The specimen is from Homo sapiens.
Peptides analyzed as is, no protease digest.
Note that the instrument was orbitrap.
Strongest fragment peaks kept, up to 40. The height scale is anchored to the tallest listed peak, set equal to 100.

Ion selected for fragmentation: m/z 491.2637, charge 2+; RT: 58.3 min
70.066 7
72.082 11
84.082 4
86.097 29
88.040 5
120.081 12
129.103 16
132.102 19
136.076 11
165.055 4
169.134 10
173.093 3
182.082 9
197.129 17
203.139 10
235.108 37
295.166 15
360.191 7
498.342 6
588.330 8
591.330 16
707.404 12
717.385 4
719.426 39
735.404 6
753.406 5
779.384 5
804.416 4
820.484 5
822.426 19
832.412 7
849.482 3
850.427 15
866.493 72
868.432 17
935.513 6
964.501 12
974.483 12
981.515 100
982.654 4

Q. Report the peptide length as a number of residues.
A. 8 amino acid residues.

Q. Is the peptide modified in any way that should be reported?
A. Modifications to report: none.

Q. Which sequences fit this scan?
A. DFKRMTAL (very strong, 99%)

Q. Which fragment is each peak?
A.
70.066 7 ?
72.082 11 ?
84.082 4 imm. K-NH3
86.097 29 imm. L/I
88.040 5 a1
120.081 12 imm. F
129.103 16 ?
132.102 19 y1
136.076 11 ?
165.055 4 ?
169.134 10 ?
173.093 3 TA internal
182.082 9 ?
197.129 17 ?
203.139 10 y2
235.108 37 a2
295.166 15 ?
360.191 7 ?
498.342 6 ?
588.330 8 ?
591.330 16 y5
707.404 12 ?
717.385 4 ?
719.426 39 y6
735.404 6 ?
753.406 5 ?
779.384 5 b6
804.416 4 ?
820.484 5 ?
822.426 19 a7
832.412 7 b7-H2O
849.482 3 ?
850.427 15 b7
866.493 72 y7
868.432 17 ?
935.513 6 ?
964.501 12 ?
974.483 12 ?
981.515 100 precursor
982.654 4 ?